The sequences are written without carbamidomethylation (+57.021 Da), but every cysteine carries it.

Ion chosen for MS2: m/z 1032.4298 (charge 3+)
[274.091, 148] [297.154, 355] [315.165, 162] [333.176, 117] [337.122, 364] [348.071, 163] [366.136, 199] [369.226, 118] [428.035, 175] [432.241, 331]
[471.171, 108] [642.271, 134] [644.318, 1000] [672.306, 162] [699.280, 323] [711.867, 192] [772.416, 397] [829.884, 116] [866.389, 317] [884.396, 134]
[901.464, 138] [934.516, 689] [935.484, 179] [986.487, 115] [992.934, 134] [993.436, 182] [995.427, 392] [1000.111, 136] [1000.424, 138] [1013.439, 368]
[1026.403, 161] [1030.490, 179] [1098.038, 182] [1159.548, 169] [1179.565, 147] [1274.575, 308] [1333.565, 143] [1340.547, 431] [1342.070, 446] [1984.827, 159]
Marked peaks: 333.176 y_3, 432.241 y_4, 644.318 y_6, 772.416 y_7, 901.464 y_8, 1030.490 y_9, 1159.548 y_10, 1274.575 y_11, 315.165 b_3, 884.396 b_8, 1013.439 b_9, 1340.547 b_12, 672.306 y_12-H3PO4^2, 1984.827 y_18-H3PO4, 992.934 y_18-H3PO4^2, 1342.070 y_24-H3PO4^2, 297.154 b_3-H2O, 866.389 b_8-H2O, 995.427 b_9-H2O, 471.171 int. PEDE, 642.271 int. PDDEGK, 699.280 int. PEDEVE, 993.436 y_18-H3PO4^2 M+1
Candidates, best first:
  EGKPEDEVEPDDEGKS(ph)DEEEKPDVEGK 99%
Elemental formula: C123H192N31O60P | Matched intensity: 66% | Bonds covered: 12 of 26 | Measured neutral mass: 3094.268 Da

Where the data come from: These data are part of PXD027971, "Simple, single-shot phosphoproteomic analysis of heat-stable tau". Organisms in this study: Macaca mulatta and Rattus norvegicus. Proteins were cut into peptides with trypsin. Acquisition instrument: Q Exactive.